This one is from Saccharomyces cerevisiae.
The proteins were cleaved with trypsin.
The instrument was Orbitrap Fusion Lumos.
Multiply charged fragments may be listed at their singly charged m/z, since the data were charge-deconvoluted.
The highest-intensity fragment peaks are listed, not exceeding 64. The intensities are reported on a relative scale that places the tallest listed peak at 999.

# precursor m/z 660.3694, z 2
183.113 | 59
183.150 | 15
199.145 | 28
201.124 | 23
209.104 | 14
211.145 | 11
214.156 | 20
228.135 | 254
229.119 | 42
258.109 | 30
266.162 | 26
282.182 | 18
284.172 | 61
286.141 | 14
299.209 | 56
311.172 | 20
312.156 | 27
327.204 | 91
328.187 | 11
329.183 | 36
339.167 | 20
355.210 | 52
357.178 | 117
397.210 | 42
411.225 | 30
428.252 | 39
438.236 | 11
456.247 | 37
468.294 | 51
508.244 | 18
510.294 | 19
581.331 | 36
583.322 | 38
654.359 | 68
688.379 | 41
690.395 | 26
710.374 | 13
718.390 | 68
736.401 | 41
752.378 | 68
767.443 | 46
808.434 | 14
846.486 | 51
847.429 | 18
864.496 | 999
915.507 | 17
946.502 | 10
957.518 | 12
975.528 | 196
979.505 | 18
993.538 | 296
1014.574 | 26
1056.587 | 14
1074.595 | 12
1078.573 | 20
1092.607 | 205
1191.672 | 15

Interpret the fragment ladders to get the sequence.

With m/z 660.3694 and charge 2+, the precursor has a neutral mass of 1318.724 Da.

The y series goes from the C-terminus, and its starting value is water plus a proton (19.018):
y2 284.172: +265.154 = perhaps H + K (order unknown)
y3 355.210: +71.038 = A
y4 468.294: +113.084 = L/I
y5 583.322: +115.028 = D
y6 654.359: +71.037 = A
y7 767.443: +113.084 = L/I
y8 864.496: +97.053 = P
y9 993.538: +129.042 = E
y10 1092.607: +99.069 = V
y11 1191.672: +99.065 = V
What remains between the final y ion and the whole peptide (MH+)? 128.06 = perhaps Q, or A + G (order unknown)

b ions: N-terminus first, starting mass one proton (1.007):
b 228.135: +227.128 = perhaps A + R, or L/I + N, or Q + V (order unknown)
b 327.204: +99.069 = V
b 456.247: +129.043 = E

These singly charged ions give only part of the sequence: <gap 128.06>VVEPLADLA<gap 265.154>. Read L as L or I.

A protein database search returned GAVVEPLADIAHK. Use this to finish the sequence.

128.06 = GA (calculated 128.059)
265.154 = HK (calculated 265.154)
Calculated mass 1318.725 Da; observed 1318.724 Da.

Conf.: 0.99
What each peak is:
- 183.150: internal PL-CO
- 199.145: internal VV
- 201.124: internal VE-CO
- 209.104: internal AH
- 211.145: internal PL
- 228.135: b3
- 229.119: internal VE
- 266.162: y2-H2O
- 282.182: internal PLA
- 284.172: y2
- 299.209: a4
- 327.204: b4
- 328.187: internal VVE
- 355.210: y3
- 397.210: internal PLAD
- 411.225: internal EPLA
- 428.252: a5
- 438.236: b5-H2O
- 456.247: b5
- 468.294: y4
- 510.294: internal PLADI
- 581.331: internal PLADIA
- 583.322: y5
- 654.359: y6
- 767.443: y7
- 846.486: y8-H2O
- 864.496: y8
- 975.528: y9-H2O
- 993.538: y9
- 1074.595: y10-H2O
- 1092.607: y10
- 1191.672: y11